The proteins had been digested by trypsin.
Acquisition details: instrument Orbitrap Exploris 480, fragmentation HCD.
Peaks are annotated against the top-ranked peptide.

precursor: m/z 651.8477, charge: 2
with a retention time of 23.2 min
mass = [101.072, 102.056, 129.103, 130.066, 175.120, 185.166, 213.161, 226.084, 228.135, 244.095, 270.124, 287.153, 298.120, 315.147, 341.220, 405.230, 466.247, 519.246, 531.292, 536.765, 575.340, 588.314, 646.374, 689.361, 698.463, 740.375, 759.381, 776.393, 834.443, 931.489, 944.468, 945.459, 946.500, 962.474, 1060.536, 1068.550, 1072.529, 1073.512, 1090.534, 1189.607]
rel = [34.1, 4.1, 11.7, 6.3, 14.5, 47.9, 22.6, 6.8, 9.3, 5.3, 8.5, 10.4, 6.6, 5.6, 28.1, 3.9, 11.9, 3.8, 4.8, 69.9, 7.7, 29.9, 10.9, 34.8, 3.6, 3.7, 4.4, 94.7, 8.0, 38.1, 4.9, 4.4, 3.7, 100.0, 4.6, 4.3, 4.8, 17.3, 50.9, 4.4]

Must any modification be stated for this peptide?
None.

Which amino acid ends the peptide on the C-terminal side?
Arginine, R.

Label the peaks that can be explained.
y1+ 175.12
y4+ 531.29
y5+ 588.31
y6+ 689.36
y7+ 776.39
y8+ 962.47
y9+ 1090.53
y10+ 1189.61
b2+ 213.16
b3+ 341.22
y8-H2O+ 944.47
y9-H2O+ 1072.53
y9-NH3+ 1073.51
y9-H2O++ 536.77
a2+ 185.17
internal VQ 228.14
internal QW-CO 287.15
internal QW 315.15
imm(Q) 101.07
imm(E) 102.06

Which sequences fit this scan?
LVQWSTGNLER
Posterior probability: 99%
Probably mixed in: ENEPGMAGIVMR (2+, m/z 652.31): b2+ 244.10, y3+ 405.23, y5+ 575.34, y6+ 646.37, y8+ 834.44, y9+ 931.49, y10+ 1060.54